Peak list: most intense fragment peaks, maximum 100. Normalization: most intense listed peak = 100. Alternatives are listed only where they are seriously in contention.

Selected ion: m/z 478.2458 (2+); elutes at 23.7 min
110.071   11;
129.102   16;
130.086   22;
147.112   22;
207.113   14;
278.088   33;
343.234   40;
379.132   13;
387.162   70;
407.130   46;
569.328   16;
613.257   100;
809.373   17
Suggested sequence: DRDPEPVK
Estimated confidence: fairly confident
Close rivals: none
Formula: C40H66N12O15 | Explained intensity: 72% | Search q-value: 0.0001 | Taxon: Vibrio cholerae
Ion assignments:
ion	m/z
y1-18	129.102
y1-17	130.086
y1	147.112
y3	343.234
b3	387.162
y5	569.328
b5	613.257
b7	809.373

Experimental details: Species of origin: Vibrio cholerae O1 biovar El Tor str. N16961. Experimental condition: material: cell lysate immunoprecipitate; genotype: wild type with empty vector control; treatment: anti-FLAG pull-down; medium: LB; time: mid-log phase. Digestion: trypsin. Instrument used: Q Exactive Plus. Fragmentation used: HCD.